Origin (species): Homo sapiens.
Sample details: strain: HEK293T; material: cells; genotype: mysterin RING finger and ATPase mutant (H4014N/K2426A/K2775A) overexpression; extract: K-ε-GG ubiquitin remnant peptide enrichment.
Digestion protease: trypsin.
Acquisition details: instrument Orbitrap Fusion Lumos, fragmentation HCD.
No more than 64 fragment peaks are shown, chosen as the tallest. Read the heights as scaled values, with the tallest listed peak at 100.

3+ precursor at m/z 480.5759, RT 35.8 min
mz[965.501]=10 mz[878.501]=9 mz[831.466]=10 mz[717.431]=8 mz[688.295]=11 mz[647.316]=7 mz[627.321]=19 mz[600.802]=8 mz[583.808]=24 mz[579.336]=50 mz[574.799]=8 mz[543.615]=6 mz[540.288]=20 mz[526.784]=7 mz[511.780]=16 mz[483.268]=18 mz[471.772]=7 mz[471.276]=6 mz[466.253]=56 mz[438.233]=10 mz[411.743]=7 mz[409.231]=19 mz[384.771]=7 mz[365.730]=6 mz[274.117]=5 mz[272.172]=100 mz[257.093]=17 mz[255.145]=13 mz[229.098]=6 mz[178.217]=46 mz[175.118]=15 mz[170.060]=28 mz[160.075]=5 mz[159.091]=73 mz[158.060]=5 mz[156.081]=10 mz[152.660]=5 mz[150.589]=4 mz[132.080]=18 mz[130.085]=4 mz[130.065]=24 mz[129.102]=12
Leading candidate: WSSGGSGK[GG]LGHPR [very high]
Mods: a diglycine remnant of ubiquitin on K8
Theoretical neutral mass: 1438.7066 Da
Intensity explained: 61%
Taxon: Homo sapiens
Peaks accounted for: 175.118 -> y1+; 272.172 -> y2+; 409.231 -> y3+; 466.253 -> y4+; 579.336 -> y5+; 878.501 -> y7+; 483.268 -> y8++; 511.780 -> y9++; 540.288 -> y10++; 583.808 -> y11++; 627.321 -> y12++; 274.117 -> b2+; 255.145 -> y2-NH3+; 574.799 -> y11-H2O++; 159.091 -> imm(W)